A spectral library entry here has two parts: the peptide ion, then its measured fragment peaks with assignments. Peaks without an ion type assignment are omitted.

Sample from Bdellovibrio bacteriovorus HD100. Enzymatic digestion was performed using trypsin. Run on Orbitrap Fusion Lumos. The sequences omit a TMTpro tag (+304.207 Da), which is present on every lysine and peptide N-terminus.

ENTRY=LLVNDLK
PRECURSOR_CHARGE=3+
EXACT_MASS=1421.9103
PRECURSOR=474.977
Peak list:
202.082 (3) "int(ND-CO)"
214.118 (3) "int(VN)"
230.077 (9) "int(ND)"
282.705 (2) "y2++"
305.214 (8) "tag ion"
329.144 (4) "int(VND)"
390.304 (9) "a1"
418.298 (61) "b1"
451.320 (100) "y1"
503.388 (6) "a2"
531.382 (94) "b2"
564.404 (21) "y2"
602.455 (4) "a3"
630.451 (31) "b3"
661.420 (2) "y3-H2O"
679.432 (11) "y3"
744.495 (6) "b4"
776.449 (2) "y4-NH3"
793.474 (5) "y4"
842.490 (4) "b5-NH3"
859.520 (21) "b5"
END
Match confidence: 99%

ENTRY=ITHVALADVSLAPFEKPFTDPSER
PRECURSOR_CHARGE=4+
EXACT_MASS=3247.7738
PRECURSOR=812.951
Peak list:
305.213 (8) "tag ion"
319.701 (9) "b3-H2O++"
328.705 (67) "b3++"
378.239 (62) "b4++"
413.758 (100) "b5++"
470.300 (33) "b6++"
488.243 (91) "y4"
505.816 (18) "b7++"
519.345 (18) "b2"
563.332 (47) "b8++"
612.866 (12) "b9++"
647.376 (18) "b10-H2O++"
656.396 (28) "b3"
877.450 (54) "y12++"
912.969 (11) "y13++"
948.438 (21) "y8"
1013.034 (11) "y15++"
1013.530 (18) "y15++ iso1"
1753.895 (14) "y12"
END
Match confidence: 99%

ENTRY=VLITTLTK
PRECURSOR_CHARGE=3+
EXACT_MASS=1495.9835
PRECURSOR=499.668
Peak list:
215.139 (4) "int(IT)"
305.214 (14) "tag ion"
374.743 (2) "y4-H2O++"
376.287 (4) "a1"
404.282 (39) "b1"
451.319 (49) "y1"
517.366 (100) "b2"
534.353 (4) "y2-H2O"
552.366 (76) "y2"
602.454 (3) "a3"
630.449 (39) "b3"
647.438 (3) "y3-H2O"
665.450 (14) "y3"
713.488 (20) "b4-H2O"
731.498 (11) "b4"
748.487 (2) "y4-H2O"
766.497 (4) "y4"
814.533 (19) "b5-H2O"
832.544 (7) "b5"
END
Match confidence: 99%

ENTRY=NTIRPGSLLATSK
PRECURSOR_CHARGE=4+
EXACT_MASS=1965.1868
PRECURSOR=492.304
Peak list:
260.676 (3) "y2-H2O++"
269.679 (5) "y2++"
305.214 (14) "tag ion"
311.197 (3) "y3-H2O++"
346.716 (5) "y4-H2O++"
395.250 (4) "b4++"
451.319 (60) "y1"
515.801 (48) "b7++"
538.351 (57) "y2"
572.343 (100) "b8++"
628.886 (60) "b9++"
639.398 (24) "y3"
664.405 (28) "b10++"
705.922 (5) "b11-H2O++"
710.436 (8) "y4"
1115.690 (2) "a8"
1143.682 (6) "b8"
END
Match confidence: 99%